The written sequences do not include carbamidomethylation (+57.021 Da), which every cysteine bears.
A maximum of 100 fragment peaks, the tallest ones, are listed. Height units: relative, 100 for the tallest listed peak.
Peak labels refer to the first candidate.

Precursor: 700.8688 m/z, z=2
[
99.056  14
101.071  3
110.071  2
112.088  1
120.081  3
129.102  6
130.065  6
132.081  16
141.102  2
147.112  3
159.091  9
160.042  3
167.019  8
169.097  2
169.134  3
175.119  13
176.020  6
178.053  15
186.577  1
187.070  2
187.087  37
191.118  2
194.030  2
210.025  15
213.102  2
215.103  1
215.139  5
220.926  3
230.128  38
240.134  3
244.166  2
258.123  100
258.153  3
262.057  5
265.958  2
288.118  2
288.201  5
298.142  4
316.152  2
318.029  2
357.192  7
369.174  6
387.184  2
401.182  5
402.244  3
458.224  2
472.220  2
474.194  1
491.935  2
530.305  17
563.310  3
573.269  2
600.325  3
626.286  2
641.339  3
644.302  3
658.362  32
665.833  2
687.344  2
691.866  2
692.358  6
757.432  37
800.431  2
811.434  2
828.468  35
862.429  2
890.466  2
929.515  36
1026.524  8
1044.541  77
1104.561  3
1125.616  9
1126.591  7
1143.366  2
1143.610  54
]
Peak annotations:
175.119 y1+ +R
288.201 y2+ +L
402.244 y3+ +N
530.305 y4+ +Q
658.362 y5+ +Q
757.432 y6+ +V
828.468 y7+ +A
929.515 y8+ +T
1044.541 y9+ +D
1143.610 y10+ +V
258.123 b2+ +AW
357.192 b3+ +V
472.220 b4+ +D
573.269 b5+ +T
644.302 b6+ +A
641.339 y5-NH3+
811.434 y7-NH3+
1026.524 y9-H2O+
1126.591 y10-NH3+
626.286 b6-H2O+
230.128 a2+
691.866 parent-H2O++
692.358 parent-NH3++
215.103 VD internal
288.118 DTA internal
298.142 VDT-H2O internal
316.152 VDT internal
387.184 VDTA internal
401.182 WVD internal
101.071 Q immonium
112.088 R-NH3 immonium
159.091 W immonium
ID: AWVDTAVQQNLR
Probability correct: 99%
PTMs: none | Precursor error: +1.6 ppm | Intensity explained: 71% | Backbone bonds with an ion: 10 of 11 | From protein: Probable outer membrane protein (PA4974, Q9HUJ1) | Observed mass: 1399.723 Da

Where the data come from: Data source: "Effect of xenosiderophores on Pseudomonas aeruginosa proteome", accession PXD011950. The sample was taken from Pseudomonas aeruginosa PAO1. Conditions of this sample: strain: PAO1; material: cell lysate; medium: iron-starvation medium. The digesting enzyme was trypsin. MS instrument: Q Exactive.